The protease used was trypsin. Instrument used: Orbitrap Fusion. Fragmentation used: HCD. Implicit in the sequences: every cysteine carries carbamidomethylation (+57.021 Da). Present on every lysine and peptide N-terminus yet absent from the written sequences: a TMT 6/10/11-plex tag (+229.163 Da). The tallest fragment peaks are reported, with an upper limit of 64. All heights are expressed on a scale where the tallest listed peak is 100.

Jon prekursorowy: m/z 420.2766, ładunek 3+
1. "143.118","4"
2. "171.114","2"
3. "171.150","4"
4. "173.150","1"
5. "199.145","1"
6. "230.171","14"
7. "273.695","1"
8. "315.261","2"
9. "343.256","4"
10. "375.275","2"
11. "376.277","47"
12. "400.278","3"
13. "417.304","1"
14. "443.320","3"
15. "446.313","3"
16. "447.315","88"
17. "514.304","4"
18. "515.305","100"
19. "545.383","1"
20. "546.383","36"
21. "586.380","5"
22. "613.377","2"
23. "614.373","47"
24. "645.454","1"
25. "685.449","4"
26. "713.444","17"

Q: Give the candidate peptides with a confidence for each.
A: LGDVVVAK 99%

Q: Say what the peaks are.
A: 515.305 is b3, 447.315 is y2, 614.373 is b4, 376.277 is y1, 546.383 is y3, 713.444 is b5, 230.171 is cleaved tag, 586.380 is a4, 343.256 is b1, 685.449 is a5, 171.150 is internal VV-CO, 143.118 is internal VA-CO, 400.278 is b2, 315.261 is a1, 171.114 is internal VA, 199.145 is internal VV, 645.454 is y4, 273.695 is y3++

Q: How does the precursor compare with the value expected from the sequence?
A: Compared with the calculated m/z (420.2760), the error amounts to +1.4 ppm.

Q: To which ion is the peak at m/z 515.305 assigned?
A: m/z 515.305 is labelled b3, which refers to the first 3 residues (LGD), charge 1+.